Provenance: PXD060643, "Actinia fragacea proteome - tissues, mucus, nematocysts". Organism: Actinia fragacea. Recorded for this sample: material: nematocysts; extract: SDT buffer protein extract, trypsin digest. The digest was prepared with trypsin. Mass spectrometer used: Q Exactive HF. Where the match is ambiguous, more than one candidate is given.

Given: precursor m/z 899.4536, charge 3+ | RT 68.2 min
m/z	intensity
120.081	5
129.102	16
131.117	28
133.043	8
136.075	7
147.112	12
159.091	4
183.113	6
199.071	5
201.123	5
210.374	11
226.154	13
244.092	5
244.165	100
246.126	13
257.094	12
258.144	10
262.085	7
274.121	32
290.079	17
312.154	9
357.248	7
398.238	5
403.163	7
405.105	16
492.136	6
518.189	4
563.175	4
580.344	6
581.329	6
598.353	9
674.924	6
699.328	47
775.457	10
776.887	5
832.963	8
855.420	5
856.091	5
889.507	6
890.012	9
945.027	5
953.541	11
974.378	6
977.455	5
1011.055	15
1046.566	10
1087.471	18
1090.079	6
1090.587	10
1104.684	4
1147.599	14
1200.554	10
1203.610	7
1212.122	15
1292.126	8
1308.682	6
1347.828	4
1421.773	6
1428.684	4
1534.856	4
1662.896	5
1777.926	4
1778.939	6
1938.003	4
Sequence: IC[Carbamidomethyl]EDSADQLDSDALNRPLNVLIPK
Match confidence: confident, 99%
Competing matches: n/a
Elemental formula: C114H190N32O41S
Theoretical neutral mass: 2695.3487 Da
Backbone bonds with an ion: 14 of 23
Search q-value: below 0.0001
Measured neutral mass: 2695.339 Da
Residues whose order the peaks leave open: S11-D12, A13-L21
Assigned peaks: 147.112 [y1] | 244.165 [y2] | 357.248 [y3] | 1347.828 [y12] | 775.457 [y14^2] | 832.963 [y15^2] | 889.507 [y16^2] | 953.541 [y17^2] | 1011.055 [y18^2] | 1046.566 [y19^2] | 1090.079 [y20^2] | 1147.599 [y21^2] | 1212.122 [y22^2] | 1292.126 [y23^2] | 274.121 [b2] | 403.163 [b3] | 518.189 [b4] | 129.102 [y1-H2O] | 226.154 [y2-H2O] | 945.027 [y17-NH3^2] | 1203.610 [y22-NH3^2] | 246.126 [a2] | 244.092 [internal DQ] | 262.085 [internal C[Carbamidomethyl]E-CO] | 290.079 [internal C[Carbamidomethyl]E] | 405.105 [internal C[Carbamidomethyl]ED] | 492.136 [internal C[Carbamidomethyl]EDS] | 133.043 [imm(C(cam))] | 890.012 [y16^2 iso1] | 1090.587 [y20^2 iso1]